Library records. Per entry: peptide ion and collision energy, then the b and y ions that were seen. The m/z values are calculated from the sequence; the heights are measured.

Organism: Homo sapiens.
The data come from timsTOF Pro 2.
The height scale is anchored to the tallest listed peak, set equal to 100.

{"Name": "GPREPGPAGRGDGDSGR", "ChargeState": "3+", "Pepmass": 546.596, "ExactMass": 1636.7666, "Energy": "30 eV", "m_z": [319.172, 410.189, 434.199, 599.782, 606.248, 660.308, 663.269, 732.335, 819.411], "h": [90, 87, 94, 79, 56, 100, 51, 87, 68], "assignment": ["y3", "y8 2+", "y4", "y13 2+", "y6", "b14 2+", "y7", "b16 2+", "b9"]}

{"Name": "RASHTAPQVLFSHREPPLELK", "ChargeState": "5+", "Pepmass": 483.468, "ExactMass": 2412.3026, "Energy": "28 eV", "m_z": [260.197, 277.146, 425.220, 452.236, 474.754, 502.324, 603.336, 624.321, 676.870, 696.429, 733.412, 849.433, 1118.632, 1352.732], "h": [63, 100, 79, 60, 81, 41, 74, 39, 85, 57, 42, 61, 42, 10], "assignment": ["y2", "b5 2+", "b8 2+", "b4", "b9 2+", "y4", "y10 2+", "b6", "y11 2+", "y6", "y12 2+", "b8", "y9", "y11"]}

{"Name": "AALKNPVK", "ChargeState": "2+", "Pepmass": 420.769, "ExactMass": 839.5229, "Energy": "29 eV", "m_z": [343.234, 384.261, 498.303, 585.372, 595.356, 694.425, 698.456, 769.493], "h": [39, 100, 94, 58, 37, 17, 19, 39], "assignment": ["y3", "b4", "b5", "y5", "b6", "b7", "y6", "y7"]}

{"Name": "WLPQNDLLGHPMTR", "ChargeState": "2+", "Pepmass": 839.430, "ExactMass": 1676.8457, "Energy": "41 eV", "m_z": [300.171, 397.223, 504.260, 641.319, 698.340, 754.352, 811.424, 924.508, 980.520, 1039.535, 1153.578, 1174.600, 1281.637, 1378.690], "h": [99, 69, 100, 67, 52, 48, 42, 51, 56, 46, 80, 60, 57, 24], "assignment": ["b2", "b3", "y4", "y5", "y6", "b6", "y7", "y8", "b8", "y9", "y10", "b10", "y11", "y12"]}

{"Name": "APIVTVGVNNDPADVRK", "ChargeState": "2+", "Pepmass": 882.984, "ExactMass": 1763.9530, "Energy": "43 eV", "m_z": [402.282, 517.309, 581.366, 638.387, 685.399, 737.456, 800.426, 1028.512, 1080.568, 1127.580, 1184.602, 1384.718, 1596.870], "h": [71, 59, 67, 75, 70, 75, 48, 98, 46, 23, 100, 44, 34], "assignment": ["y3", "y4", "b6", "b7", "y6", "b8", "y7", "y9", "b11", "y10", "y11", "y13", "y15"]}

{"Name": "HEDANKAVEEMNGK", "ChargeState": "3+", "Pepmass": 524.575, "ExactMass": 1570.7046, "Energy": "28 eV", "m_z": [318.177, 382.136, 449.218, 567.216, 578.260, 684.796, 695.311, 707.303, 717.830, 806.371, 877.408, 994.459], "h": [37, 100, 53, 33, 58, 88, 68, 52, 55, 46, 41, 63], "assignment": ["y3", "b3", "y4", "b5", "y5", "b12 2+", "b6", "y6", "y13 2+", "y7", "y8", "b9"]}

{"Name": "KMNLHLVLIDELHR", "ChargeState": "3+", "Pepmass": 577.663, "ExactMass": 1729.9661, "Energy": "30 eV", "m_z": [312.668, 374.186, 418.744, 448.253, 475.286, 487.270, 497.788, 554.305, 589.342, 624.329, 669.331, 679.401, 737.413, 782.416, 801.943, 836.481, 895.500, 949.565, 994.568, 1062.649, 1107.652], "h": [47, 11, 28, 71, 49, 30, 41, 20, 55, 30, 100, 67, 28, 28, 26, 23, 29, 23, 26, 12, 24], "assignment": ["b5 2+", "b3", "b7 2+", "y7 2+", "b8 2+", "b4", "y8 2+", "y4", "b10 2+", "b5", "y5", "y11 2+", "b6", "y6", "y13 2+", "b7", "y7", "b8", "y8", "b9", "y9"]}

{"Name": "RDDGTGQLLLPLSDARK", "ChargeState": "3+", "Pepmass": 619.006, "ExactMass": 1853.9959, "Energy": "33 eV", "m_z": [374.251, 387.162, 393.727, 422.201, 444.184, 450.269, 535.285, 545.231, 576.310, 602.253, 640.354, 689.394, 730.311, 786.447, 843.396, 899.531, 956.480, 1012.615, 1069.564], "h": [22, 46, 100, 44, 17, 29, 27, 28, 42, 20, 13, 49, 21, 67, 36, 18, 28, 2, 16], "assignment": ["y3", "b3", "y7 2+", "b8 2+", "b4", "y8 2+", "b10 2+", "b5", "y5", "b6", "b12 2+", "y6", "b7", "y7", "b8", "y8", "b9", "y9", "b10"]}

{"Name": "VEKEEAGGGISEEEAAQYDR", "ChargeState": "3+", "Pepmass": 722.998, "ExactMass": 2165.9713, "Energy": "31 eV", "m_z": [453.209, 581.268, 599.255, 615.298, 658.304, 686.336, 722.826, 723.342, 776.847, 852.385, 857.400, 970.484, 1057.516, 1110.470, 1186.559, 1197.502], "h": [86, 100, 85, 48, 90, 39, 80, 77, 84, 42, 94, 78, 42, 55, 62, 68], "assignment": ["y3", "y4", "y10 2+", "b5", "b13 2+", "b6", "b14 2+", "y6", "y15 2+", "y7", "b9", "b10", "b11", "y9", "b12", "y10"]}

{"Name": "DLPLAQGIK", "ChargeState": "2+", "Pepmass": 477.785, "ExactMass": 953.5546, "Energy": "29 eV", "m_z": [260.197, 317.218, 326.171, 445.277, 516.314, 629.398, 638.351, 726.451], "h": [56, 29, 3, 24, 81, 29, 46, 100], "assignment": ["y2", "y3", "b3", "y4", "y5", "y6", "b6", "y7"]}

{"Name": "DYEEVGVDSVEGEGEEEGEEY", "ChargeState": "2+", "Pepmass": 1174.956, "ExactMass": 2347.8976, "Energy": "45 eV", "m_z": [279.098, 311.124, 408.140, 497.188, 537.183, 626.230, 636.251, 693.273, 792.341, 907.368, 941.337, 1070.380, 1093.468, 1127.401, 1222.511, 1256.444, 1408.575, 1557.571, 1594.639], "h": [69, 97, 90, 43, 54, 64, 91, 59, 100, 76, 87, 41, 34, 75, 69, 76, 53, 89, 47], "assignment": ["b2", "y2", "b3", "y4", "b4", "y5", "b5", "b6", "b7", "b8", "y8", "y9", "b10", "y10", "b11", "y11", "b13", "y14", "b15"]}

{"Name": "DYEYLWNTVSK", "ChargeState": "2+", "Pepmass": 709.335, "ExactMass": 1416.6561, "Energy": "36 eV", "m_z": [234.145, 279.098, 408.140, 434.261, 548.304, 571.203, 684.288, 734.383, 847.467, 1010.531, 1085.457, 1139.573], "h": [38, 45, 97, 41, 40, 43, 31, 100, 45, 35, 40, 87], "assignment": ["y2", "b2", "b3", "y4", "y5", "b4", "b5", "y6", "y7", "y8", "b8", "y9"]}

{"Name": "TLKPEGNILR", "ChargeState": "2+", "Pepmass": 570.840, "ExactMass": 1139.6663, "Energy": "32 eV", "m_z": [343.234, 572.352, 701.394, 798.447, 853.478, 926.542], "h": [3, 51, 52, 100, 21, 36], "assignment": ["b3", "y5", "y6", "y7", "b8", "y8"]}